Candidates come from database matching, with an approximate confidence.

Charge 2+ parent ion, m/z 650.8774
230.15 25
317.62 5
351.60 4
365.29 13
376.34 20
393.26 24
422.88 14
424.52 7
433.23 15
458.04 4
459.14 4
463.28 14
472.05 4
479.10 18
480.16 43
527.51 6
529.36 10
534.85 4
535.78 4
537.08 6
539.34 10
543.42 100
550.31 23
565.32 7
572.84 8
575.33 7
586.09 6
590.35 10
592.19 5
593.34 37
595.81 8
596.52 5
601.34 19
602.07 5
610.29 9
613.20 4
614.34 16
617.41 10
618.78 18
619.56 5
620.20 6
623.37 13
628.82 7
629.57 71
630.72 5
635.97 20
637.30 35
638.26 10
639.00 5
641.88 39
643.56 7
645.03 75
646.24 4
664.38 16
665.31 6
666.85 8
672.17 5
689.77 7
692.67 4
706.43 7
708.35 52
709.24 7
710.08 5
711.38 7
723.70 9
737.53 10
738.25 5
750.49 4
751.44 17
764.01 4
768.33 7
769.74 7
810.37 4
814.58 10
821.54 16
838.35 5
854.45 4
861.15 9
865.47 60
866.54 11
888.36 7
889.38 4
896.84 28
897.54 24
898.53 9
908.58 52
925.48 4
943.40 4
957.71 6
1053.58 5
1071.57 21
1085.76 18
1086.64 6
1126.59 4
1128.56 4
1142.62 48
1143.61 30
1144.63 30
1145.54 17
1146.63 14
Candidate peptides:
* (+229.16)-YSIASSSK(+229.16), 0.99
Theoretical neutral mass: 1299.7440 Da
Explained intensity: 30%
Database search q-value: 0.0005
Source protein: NADPH--cytochrome P450 reductase (Por, P00388)
Position in protein: 456-463
Taxon: Rattus norvegicus
Measured neutral mass: 1299.740 Da
Residues the ladder does not order: none
Fragment ions: y7 = 908.58 | y5 = 708.35 | b2 = 480.16 | p-H2O++ = 641.88 | b3 = 593.34 | y4 = 637.30 | b1 = 393.26 | y3 = 550.31 | y1 = 376.34 | b5 = 751.44 | b4 = 664.38 | y6 = 821.54 | y2 = 463.28 | a1 = 365.29 | y4 13C = 638.26 | a3 = 565.32 | b3-H2O = 575.33 | y5 13C = 709.24 | b4 13C = 665.31 | b6 = 838.35 | b7 = 925.48

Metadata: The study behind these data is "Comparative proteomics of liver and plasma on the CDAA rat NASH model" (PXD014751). The sample was taken from Rattus norvegicus. Experimental condition: strain: Han Wistar (RjHan:WI); time: 12 weeks on diet; diet: CDAA and CSAA animals mixed in one TMT plex. The protease used was trypsin. Run on Orbitrap Fusion Lumos, fragmented with CID. Fragment tolerance: 0.5 m/z.